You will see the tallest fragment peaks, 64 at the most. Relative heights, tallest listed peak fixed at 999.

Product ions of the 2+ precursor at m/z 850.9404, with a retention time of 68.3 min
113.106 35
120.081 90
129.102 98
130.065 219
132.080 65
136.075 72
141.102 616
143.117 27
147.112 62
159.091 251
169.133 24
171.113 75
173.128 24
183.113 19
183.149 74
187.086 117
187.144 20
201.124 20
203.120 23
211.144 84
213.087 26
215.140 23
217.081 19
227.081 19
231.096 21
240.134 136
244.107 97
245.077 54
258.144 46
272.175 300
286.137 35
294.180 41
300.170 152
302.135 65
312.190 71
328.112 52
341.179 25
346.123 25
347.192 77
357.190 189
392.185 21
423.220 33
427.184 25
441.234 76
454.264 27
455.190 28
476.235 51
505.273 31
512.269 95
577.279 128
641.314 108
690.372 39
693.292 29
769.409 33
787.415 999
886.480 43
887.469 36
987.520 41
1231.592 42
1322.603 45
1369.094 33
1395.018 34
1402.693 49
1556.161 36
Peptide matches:
  LWGLDETVPLTEAEK 0.99
Theoretical neutral mass: 1699.8669 Da; Precursor mass error: -0.4 ppm; Order taken from the database: L1-W2, D5-E6, A13-E14
Interpreted peaks:
113.106 35 unknown
120.081 90 unknown
129.102 98 y1-H2O
130.065 219 unknown
132.080 65 unknown
136.075 72 unknown
141.102 616 unknown
143.117 27 internal-GL-CO
147.112 62 y1
159.091 251 Imm-W
169.133 24 unknown
171.113 75 internal-GL
173.128 24 internal-TV-CO
183.113 19 internal-TV-H2O
183.149 74 internal-PL-CO
187.086 117 unknown
187.144 20 internal-LT-CO
201.124 20 internal-TV
203.120 23 unknown
211.144 84 internal-PL
213.087 26 internal-ET-H2O
215.140 23 internal-LT
217.081 19 internal-DE-CO
227.081 19 unknown
231.096 21 internal-ET
240.134 136 unknown
244.107 97 internal-WG
245.077 54 internal-DE
258.144 46 y2-H2O
272.175 300 a2
286.137 35 internal-GLD
294.180 41 internal-PLT-H2O
300.170 152 b2
302.135 65 internal-TEA
312.190 71 internal-PLT
328.112 52 internal-DET-H2O
341.179 25 unknown
346.123 25 internal-DET
347.192 77 y3
357.190 189 b3
392.185 21 unknown
423.220 33 unknown
427.184 25 unknown
441.234 76 internal-PLTE
454.264 27 unknown
455.190 28 unknown
476.235 51 y4
505.273 31 unknown
512.269 95 internal-PLTEA
577.279 128 y5
641.314 108 internal-PLTEAE
690.372 39 y6
693.292 29 unknown
769.409 33 y7-H2O
787.415 999 y7
886.480 43 y8
887.469 36 unknown
987.520 41 y9
1231.592 42 y11
1322.603 45 unknown
1369.094 33 unknown
1395.018 34 unknown
1402.693 49 unknown
1556.161 36 unknown

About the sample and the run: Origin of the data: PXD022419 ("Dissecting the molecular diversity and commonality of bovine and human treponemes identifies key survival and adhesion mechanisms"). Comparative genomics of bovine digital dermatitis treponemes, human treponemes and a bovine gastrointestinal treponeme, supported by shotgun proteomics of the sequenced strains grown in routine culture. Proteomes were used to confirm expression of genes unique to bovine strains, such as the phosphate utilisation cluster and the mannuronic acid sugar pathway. Sample conditions: material: cell pellet. Cleaved with trypsin. Analysis was carried out on Q Exactive.